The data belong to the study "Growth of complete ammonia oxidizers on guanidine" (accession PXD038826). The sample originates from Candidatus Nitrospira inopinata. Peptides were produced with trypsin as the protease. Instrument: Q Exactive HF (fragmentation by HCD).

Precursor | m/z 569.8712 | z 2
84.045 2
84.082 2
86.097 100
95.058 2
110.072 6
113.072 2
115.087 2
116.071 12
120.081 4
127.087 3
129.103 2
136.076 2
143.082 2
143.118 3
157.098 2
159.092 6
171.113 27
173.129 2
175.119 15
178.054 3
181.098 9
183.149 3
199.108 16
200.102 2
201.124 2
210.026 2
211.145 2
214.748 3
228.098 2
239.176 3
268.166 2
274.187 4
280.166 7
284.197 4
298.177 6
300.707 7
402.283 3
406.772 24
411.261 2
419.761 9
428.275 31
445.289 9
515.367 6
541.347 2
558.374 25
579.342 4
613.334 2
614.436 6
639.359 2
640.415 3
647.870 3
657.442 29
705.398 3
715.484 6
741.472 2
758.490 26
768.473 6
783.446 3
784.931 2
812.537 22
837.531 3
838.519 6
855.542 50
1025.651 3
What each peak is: y1 +R = 175.119, y2 +V = 274.187, y3 +K(carb) = 445.289, y4 +I = 558.374, y5 +V = 657.442, y6 +T = 758.490, y7 +P = 855.542, y7(2+) = 428.275, y9 +GL = 1025.651, b2 +LG = 171.113, b3 +L = 284.197, y4-17 = 541.347, y5-17 = 640.415, y7-18 = 837.531, y7-17 = 838.519, y7-17(2+) = 419.761, a2 = 143.118, internal-TV-28 = 173.129, internal-PT-18 = 181.098, internal-LP-28 = 183.149, internal-PT = 199.108, internal-TV = 201.124, internal-LP = 211.145, internal-GLP = 268.166, internal-PTV-18 = 280.166, internal-PTV = 298.177, internal-LPTV = 411.261, L/I immonium = 86.097
Candidate peptides: {"LGLPTVIK(carb)VR": "strong"}
Elemental formula: C52H95N15O13 | Protein: Putative Blue copper protein (NITINOP_0542, A0A0S4KQS4) | Residues: 64-73